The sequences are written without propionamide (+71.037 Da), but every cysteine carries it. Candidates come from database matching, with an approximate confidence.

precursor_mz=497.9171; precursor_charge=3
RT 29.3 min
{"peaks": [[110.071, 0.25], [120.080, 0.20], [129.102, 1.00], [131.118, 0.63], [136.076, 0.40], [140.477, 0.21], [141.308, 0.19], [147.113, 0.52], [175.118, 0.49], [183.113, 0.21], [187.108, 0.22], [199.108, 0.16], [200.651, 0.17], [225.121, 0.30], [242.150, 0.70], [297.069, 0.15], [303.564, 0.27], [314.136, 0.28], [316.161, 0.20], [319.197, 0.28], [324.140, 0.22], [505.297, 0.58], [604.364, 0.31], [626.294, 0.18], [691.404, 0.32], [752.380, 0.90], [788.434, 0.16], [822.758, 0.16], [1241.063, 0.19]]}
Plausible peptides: {"LQEM[Oxidation]EGPSVSVTAK": "fairly high"}
Calculated mass: 1490.7287 Da; Precursor mass error: +0.5 ppm; Intensity explained: 41%; Backbone bonds with an ion: 6 of 13; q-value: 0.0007; Order taken from the database: L1-Q2, E3-P7, S10-V11, T12-A13
Peak identities:
| m/z | ion |
|---|---|
| 129.102 | y1-H2O |
| 147.113 | y1 |
| 225.121 | b2-NH3 |
| 242.150 | b2 |
| 319.197 | y3 |
| 505.297 | y5 |
| 604.364 | y6 |
| 691.404 | y7 |

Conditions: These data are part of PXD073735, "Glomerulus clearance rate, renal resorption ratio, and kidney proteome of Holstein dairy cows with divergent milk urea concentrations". The specimen is from Bos taurus. The sample: strain: German Holstein; material: kidney cortex and medulla; medium: total mixed ration, 15% crude protein. Digestion was done with trypsin. The data come from Q Exactive HF.